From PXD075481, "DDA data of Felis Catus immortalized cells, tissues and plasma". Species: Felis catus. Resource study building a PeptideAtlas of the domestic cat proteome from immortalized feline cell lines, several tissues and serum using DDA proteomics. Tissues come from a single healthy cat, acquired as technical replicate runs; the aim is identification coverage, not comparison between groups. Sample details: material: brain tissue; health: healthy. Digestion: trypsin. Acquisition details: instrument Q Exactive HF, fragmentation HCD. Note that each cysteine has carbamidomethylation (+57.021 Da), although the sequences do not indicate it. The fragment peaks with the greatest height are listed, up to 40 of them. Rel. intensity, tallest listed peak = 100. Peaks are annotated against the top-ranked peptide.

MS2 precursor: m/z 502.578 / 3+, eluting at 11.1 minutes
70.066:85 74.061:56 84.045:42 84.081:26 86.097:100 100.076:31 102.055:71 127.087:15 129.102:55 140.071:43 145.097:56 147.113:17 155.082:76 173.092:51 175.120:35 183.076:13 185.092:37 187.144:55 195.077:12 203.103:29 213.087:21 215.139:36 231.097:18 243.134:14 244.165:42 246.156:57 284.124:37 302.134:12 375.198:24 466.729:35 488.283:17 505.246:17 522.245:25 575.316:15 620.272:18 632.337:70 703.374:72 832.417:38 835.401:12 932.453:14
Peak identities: 70.07 (imm(P)), 74.06 (y_1++), 84.05 (imm(E-H2O)), 84.08 (imm(K-NH3)), 86.10 (imm(L/I)), 102.06 (a_1+), 129.10 (y_1-H2O+), 147.11 (y_1+), 203.10 (a_2+), 213.09 (b_2-H2O+), 231.10 (b_2+), 244.17 (y_2+), 466.73 (y_8++), 505.25 (y_4+), 522.25 (y_9-H2O++), 620.27 (y_5+), 835.40 (y_7+), 932.45 (y_8+)
Putative peptide: ETTLEPSKDTCPK
Certainty: almost certain
Other possibilities: none
Modifications: only the fixed ones | Formula: C62H104N16O25S | Matched intensity: 46% | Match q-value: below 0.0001 | Organism: Felis catus | Observed mass: 1504.712 Da | Order not shown by the fragments: E1-T2, T3-E5, S7-K8, T10-C11
Probable co-eluting peptide: ATEAGSLEAR (2+, m/z 502.76): 173.09 (b_2+), 175.12 (y_1+), 246.16 (y_2+), 302.13 (b_3+), 375.20 (y_3+), 488.28 (y_4+), 575.32 (y_5+), 632.34 (y_6+), 703.37 (y_7+), 832.42 (y_8+)